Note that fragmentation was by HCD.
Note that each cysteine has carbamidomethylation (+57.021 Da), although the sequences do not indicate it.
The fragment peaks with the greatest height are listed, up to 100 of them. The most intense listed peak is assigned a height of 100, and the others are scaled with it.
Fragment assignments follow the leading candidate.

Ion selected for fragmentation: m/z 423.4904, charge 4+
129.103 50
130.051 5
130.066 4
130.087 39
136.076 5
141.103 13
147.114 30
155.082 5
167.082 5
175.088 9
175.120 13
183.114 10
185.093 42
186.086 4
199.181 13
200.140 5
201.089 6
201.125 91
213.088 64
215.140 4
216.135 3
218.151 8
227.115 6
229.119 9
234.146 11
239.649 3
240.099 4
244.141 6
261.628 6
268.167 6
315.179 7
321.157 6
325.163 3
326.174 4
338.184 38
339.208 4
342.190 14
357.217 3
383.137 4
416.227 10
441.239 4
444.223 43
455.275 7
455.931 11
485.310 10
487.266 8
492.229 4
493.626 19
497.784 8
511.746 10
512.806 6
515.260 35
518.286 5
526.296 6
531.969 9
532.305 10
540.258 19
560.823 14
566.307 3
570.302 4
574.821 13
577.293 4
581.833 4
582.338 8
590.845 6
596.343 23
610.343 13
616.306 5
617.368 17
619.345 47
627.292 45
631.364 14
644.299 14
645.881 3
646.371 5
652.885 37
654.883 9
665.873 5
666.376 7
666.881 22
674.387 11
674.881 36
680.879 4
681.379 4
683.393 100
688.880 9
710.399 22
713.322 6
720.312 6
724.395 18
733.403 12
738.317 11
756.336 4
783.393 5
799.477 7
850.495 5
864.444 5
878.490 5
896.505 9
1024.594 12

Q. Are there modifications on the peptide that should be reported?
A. No, none.

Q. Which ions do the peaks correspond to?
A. y1 147.114, y2 218.151, y5 485.310, y8 799.477, y10 1024.594, y10 2+ 512.806, y12 2+ 654.883, y13 2+ 683.393, y13 3+ 455.931, y14 3+ 493.626, y15 3+ 531.969, b2 213.088, b3 326.174, y1-H2O 129.103, y1-NH3 130.087, y2-H2O 200.140, y2-NH3 201.125, y11-NH3 2+ 582.338, y12-H2O 2+ 645.881, y12-NH3 2+ 646.371, y13-H2O 2+ 674.387, y13-NH3 2+ 674.881, a2 185.093, internal-PGL 268.167, internal-GTR 315.179, internal-GQR 342.190, internal-LGQR 455.275, y15 3+ isotope 532.305

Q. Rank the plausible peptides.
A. PDLGQRPQGTRPGLAK (confident, 99%)

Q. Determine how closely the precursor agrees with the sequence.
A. The deviation from the calculated m/z of 423.4891 is +3.0 ppm.

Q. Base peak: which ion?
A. m/z 683.393 is due to y13 2+, that is, the last 13 residues (GQRPQGTRPGLAK), charge 2+.

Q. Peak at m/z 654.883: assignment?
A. The ion y12 2+ accounts for m/z 654.883: the last 12 residues (QRPQGTRPGLAK), charge 2+.